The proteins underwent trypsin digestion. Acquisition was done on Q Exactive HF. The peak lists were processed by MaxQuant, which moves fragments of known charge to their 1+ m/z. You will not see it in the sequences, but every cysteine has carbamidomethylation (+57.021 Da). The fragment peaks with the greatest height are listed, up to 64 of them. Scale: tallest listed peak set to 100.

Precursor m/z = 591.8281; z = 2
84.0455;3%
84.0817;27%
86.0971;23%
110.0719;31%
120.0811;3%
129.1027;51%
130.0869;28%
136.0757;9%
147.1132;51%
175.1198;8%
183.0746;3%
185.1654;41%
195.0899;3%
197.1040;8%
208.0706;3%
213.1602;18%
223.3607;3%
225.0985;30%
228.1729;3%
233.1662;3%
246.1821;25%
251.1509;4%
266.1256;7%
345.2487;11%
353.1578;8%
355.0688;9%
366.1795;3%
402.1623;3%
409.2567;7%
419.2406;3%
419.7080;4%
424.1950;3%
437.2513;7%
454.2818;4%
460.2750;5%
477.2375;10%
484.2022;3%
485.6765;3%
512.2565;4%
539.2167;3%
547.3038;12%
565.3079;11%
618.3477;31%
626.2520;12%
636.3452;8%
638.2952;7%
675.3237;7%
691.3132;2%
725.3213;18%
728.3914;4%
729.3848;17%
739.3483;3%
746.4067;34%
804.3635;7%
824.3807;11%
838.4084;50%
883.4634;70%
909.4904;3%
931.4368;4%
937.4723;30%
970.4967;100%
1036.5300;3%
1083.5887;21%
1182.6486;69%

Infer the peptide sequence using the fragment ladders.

Precursor m/z = 591.8281, charge = 2+, neutral mass = 1181.642 Da.

The y series is read from the C-terminus and starts from water plus a proton (19.018):
y1 147.1132: +128.0954 = K
y2 246.1821: +99.0689 = V
y3 345.2487: +99.0666 = V
y4 460.2750: +115.0263 = D
y5 547.3038: +87.0288 = S
y6 618.3477: +71.0439 = A
y7 746.4067: +128.0590 = Q
y8 883.4634: +137.0567 = H
y9 970.4967: +87.0333 = S
y10 1083.5887: +113.0920 = L/I
Subtract the last y ion from the whole peptide (MH+): 99.06 = V

Stepping through the b ions from the N-terminus, beginning from a proton (1.007):
b2 213.1602: +212.1529 = a gap consistent with L/I + V
b4 437.2513: +224.0911 = a gap consistent with H + S
b5 565.3079: +128.0566 = Q
b6 636.3452: +71.0373 = A
b8 838.4084: +202.0632 = a gap consistent with A + M, or D + S
b9 937.4723: +99.0639 = V
b10 1036.5300: +99.0577 = V
Gap from the last b ion to MH+ - H2O: 128.11 = K

VLSHQASDVVK, calculated mass 1181.640 Da, is the peptide that was matched. The masses do not tell L from I, so that choice is not read from the ladders.

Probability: 99%
Annotated peaks: immonium Q-NH3 at 84.0455; immonium K-NH3 at 84.0817; immonium L/I at 86.0971; immonium H at 110.0719; y1-H2O at 129.1027; y1-NH3 at 130.0869; y1 at 147.1132; a2 at 185.1654; internal SH-CO at 197.1040; b2 at 213.1602; internal SH at 225.0985; y2-H2O at 228.1729; y2 at 246.1821; internal HQ at 266.1256; y3 at 345.2487; internal SHQ at 353.1578; internal QASD at 402.1623; a4 at 409.2567; b4-H2O at 419.2406; b8 2+ at 419.7080; internal SHQA at 424.1950; b4 at 437.2513; y4 at 460.2750; y9-NH3 2+ at 477.2375; y5 at 547.3038; b5 at 565.3079; y6 at 618.3477; b6 at 636.3452; y7-H2O at 728.3914; y7-NH3 at 729.3848; y7 at 746.4067; b8 at 838.4084; y8 at 883.4634; b9 at 937.4723; y9 at 970.4967; b10 at 1036.5300; y10 at 1083.5887; precursor at 1182.6486